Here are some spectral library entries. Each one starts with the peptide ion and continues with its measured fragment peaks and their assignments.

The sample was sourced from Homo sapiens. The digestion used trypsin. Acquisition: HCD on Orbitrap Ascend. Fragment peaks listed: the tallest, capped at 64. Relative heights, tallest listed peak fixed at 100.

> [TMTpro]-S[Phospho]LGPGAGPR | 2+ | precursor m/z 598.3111
- 230.170 (1)
- 255.145 (3) (y2-NH3)
- 312.166 (2) (y3-NH3)
- 329.193 (1) (y3)
- 351.217 (1)
- 374.236 (3)
- 451.320 (2)
- 487.320 (2) (b2-H3PO4)
- 540.317 (6)
- 544.342 (2) (b3-H3PO4)
- 549.323 (100) (precursor-H3PO4^2)
- 554.304 (3) (y6)
- 558.328 (37)
- 589.305 (1) (precursor-H2O^2)
- 611.326 (3) (y7)
- 698.416 (1) (b5-H3PO4)
- 724.409 (5) (y8)
- 769.452 (2) (b6-H3PO4)
- 793.431 (1)
- 826.475 (2) (b7-H3PO4)
- 847.442 (1)
- 850.452 (2)
- 868.475 (1)
- 919.478 (1)
- 923.489 (1)
- 925.499 (1)
- 935.505 (2)
- 936.502 (8)
- 937.499 (9)
- 939.511 (3)
- 940.510 (8)
- 942.520 (8)
- 954.512 (2)
- 958.519 (1)
- 959.524 (2)
- 960.530 (2)
Match probability: 99%

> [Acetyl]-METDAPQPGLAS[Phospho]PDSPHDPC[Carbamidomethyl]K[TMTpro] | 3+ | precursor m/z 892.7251
- 146.063 (22) (a1)
- 155.081 (6) (int. PG)
- 167.081 (5) (int. SP-H2O)
- 174.058 (26) (b1)
- 185.092 (6) (int. SP)
- 195.076 (17)
- 198.123 (10) (int. PQ-CO)
- 213.087 (10) (int. PD)
- 217.082 (6) (int. TD)
- 226.118 (44) (int. PQ)
- 235.118 (5) (int. PH)
- 268.165 (5) (int. PGL)
- 288.119 (6) (int. TDA)
- 303.100 (20) (b2)
- 310.103 (9)
- 328.113 (20) (int. ETD-H2O)
- 339.202 (5) (int. PGLA)
- 346.124 (16) (int. ETD)
- 350.146 (5) (int. PHD)
- 380.193 (4) (int. PQPG)
- 386.137 (14) (b3-H2O)
- 399.151 (7)
- 404.148 (8) (b3)
- 408.223 (5)
- 417.161 (4) (int. ETDA)
- 451.320 (11) (y1)
- 480.748 (6) (y5^2)
- 493.276 (4) (int. PQPGL)
- 501.164 (23) (b4-H2O)
- 519.175 (15) (b4)
- 529.273 (9) (y6^2)
- 564.315 (4) (int. PQPGLA)
- 572.202 (5) (b5-H2O)
- 572.791 (5) (y7^2)
- 588.627 (5)
- 590.212 (9) (b5)
- 611.350 (5) (y2)
- 620.303 (9)
- 649.257 (6) (int. PDSPHD)
- 669.825 (4) (y9-H2O^2)
- 670.328 (5) (y9-H2O^2 isotope)
- 678.830 (14) (y9^2)
- 707.335 (6)
- 708.403 (100) (y3)
- 713.341 (9) (y10-H3PO4^2)
- 718.278 (7)
- 748.859 (19) (y11-H3PO4^2)
- 823.430 (15) (y4)
- 833.911 (7) (y13-H3PO4^2)
- 873.432 (9)
- 882.438 (82) (y14-H3PO4^2)
- 922.419 (4) (y14-H2O^2)
- 931.426 (21) (y14^2)
- 937.955 (5)
- 960.489 (9) (y5)
- 994.993 (16) (y16-H3PO4^2)
- 1043.980 (5) (y16^2)
- 1056.472 (21)
- 1057.542 (17) (y6)
- 1144.575 (9) (y7)
- 1154.448 (5)
- 1281.586 (5)
- 1356.652 (11) (y9)
- 1603.739 (4)
Match probability: 99%

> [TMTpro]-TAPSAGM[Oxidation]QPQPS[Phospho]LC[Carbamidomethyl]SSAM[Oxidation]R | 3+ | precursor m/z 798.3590
- 124.039 (8)
- 165.069 (5)
- 167.081 (4)
- 175.119 (7) (y1)
- 198.123 (10) (int. QP-CO)
- 205.064 (5) (int. GM[Oxidation])
- 209.092 (5)
- 222.090 (5)
- 226.118 (39) (int. QP)
- 269.124 (4)
- 276.101 (9) (int. M[Oxidation]Q)
- 333.123 (6) (int. GM[Oxidation]Q)
- 357.708 (11)
- 395.225 (24)
- 406.262 (16) (b1)
- 445.256 (8)
- 459.288 (6) (b2-H2O)
- 468.742 (6)
- 477.299 (46) (b2)
- 480.224 (5) (y4)
- 500.773 (12)
- 503.257 (8) (y5-CH4SO)
- 503.726 (10) (y9-H3PO4^2)
- 552.714 (15) (y9^2)
- 567.255 (13) (y5)
- 588.244 (7) (int. PSAGM[Oxidation]Q)
- 616.280 (7) (y11-H3PO4^2)
- 643.374 (7) (b4-H2O)
- 661.384 (26) (b4)
- 663.287 (11) (y6-CH4SO)
- 665.268 (5) (y11^2)
- 704.426 (7) (a5)
- 714.411 (6) (b5-H2O)
- 727.285 (13) (y6)
- 732.421 (31) (b5)
- 776.372 (6) (y7-CH4SO)
- 781.430 (5)
- 789.442 (54) (b6)
- 840.369 (5) (y7)
- 844.485 (4)
- 845.400 (4)
- 872.478 (12) (b7-CH4SO)
- 873.387 (20)
- 889.507 (6)
- 909.390 (7) (y8-H3PO4)
- 936.477 (23) (b7)
- 937.386 (36)
- 942.445 (84)
- 953.505 (7)
- 972.542 (5)
- 1000.538 (18) (b8-CH4SO)
- 1006.443 (100) (y9-H3PO4)
- 1036.541 (8) (a8)
- 1040.417 (4) (y9-CH4SO)
- 1053.477 (4)
- 1064.536 (41) (b8)
- 1104.419 (10) (y9)
- 1167.557 (44)
- 1225.652 (6) (b10-CH4SO)
- 1231.556 (33) (y11-H3PO4)
- 1265.536 (6) (y11-CH4SO)
- 1278.588 (4)
- 1289.646 (15) (b10)
- 1329.531 (11) (y11)
Match probability: 99%

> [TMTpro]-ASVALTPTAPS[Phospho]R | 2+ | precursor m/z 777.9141
- 175.119 (2) (y1)
- 230.170 (1)
- 324.166 (1)
- 341.193 (4) (y3-H3PO4)
- 376.251 (2) (b1)
- 463.284 (2) (b2)
- 562.351 (2) (b3)
- 610.330 (2) (y6-H3PO4)
- 633.389 (3) (b4)
- 706.913 (3)
- 711.378 (1) (y7-H3PO4)
- 719.920 (3)
- 728.925 (100) (precursor-H3PO4^2)
- 737.930 (5)
- 746.472 (3) (b5)
- 847.520 (5) (b6)
- 895.498 (2) (y9-H3PO4)
- 994.568 (1) (y10-H3PO4)
- 1081.598 (3) (y11-H3PO4)
- 1116.657 (1) (b9)
- 1227.681 (1)
- 1294.710 (2)
- 1295.707 (7)
- 1296.707 (8)
- 1299.716 (5)
- 1300.722 (6)
- 1301.724 (8)
- 1302.725 (8)
Match probability: 98%

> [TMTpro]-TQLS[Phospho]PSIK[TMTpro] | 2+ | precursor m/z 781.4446
- 230.170 (5)
- 232.176 (1)
- 233.179 (2)
- 305.214 (4) (whole tag)
- 388.288 (2)
- 406.261 (7) (b1)
- 451.319 (18) (y1)
- 516.310 (1) (b2-H2O)
- 534.320 (8) (b2)
- 564.405 (4) (y2)
- 619.410 (2) (a3)
- 647.404 (7) (b3)
- 651.436 (3) (y3)
- 683.384 (2)
- 698.413 (1)
- 700.368 (2)
- 716.426 (33) (b4-H3PO4)
- 723.451 (9)
- 730.477 (2) (y4-H2O)
- 732.457 (100) (precursor-H3PO4^2)
- 734.436 (4)
- 736.452 (1)
- 741.462 (27)
- 748.488 (34) (y4)
- 772.440 (7) (precursor-H2O^2)
- 813.478 (1) (b5-H3PO4)
- 817.509 (6) (y5-H3PO4)
- 835.520 (1)
- 845.506 (1)
- 882.499 (1)
- 900.509 (2) (b6-H3PO4)
- 930.593 (5) (y6-H3PO4)
- 943.460 (2)
- 980.476 (1) (b6-H2O)
- 985.595 (2)
- 995.582 (2)
- 1013.593 (4) (b7-H3PO4)
- 1031.605 (1)
- 1040.642 (1)
- 1041.625 (1)
- 1058.654 (2) (y7-H3PO4)
- 1093.566 (2) (b7-H2O)
- 1139.602 (1) (y7-NH3)
- 1159.697 (2)
- 1231.734 (2)
- 1234.745 (3)
- 1285.753 (2)
- 1289.771 (1)
- 1290.775 (2)
- 1301.783 (3)
- 1302.772 (12)
- 1306.780 (8)
- 1308.789 (10)
- 1309.787 (11)
- 1320.783 (1)
- 1321.785 (2)
- 1324.787 (1)
- 1326.795 (2)
- 1327.799 (2)
- 1400.750 (3)
- 1404.759 (2)
- 1407.768 (2)
Match probability: 99%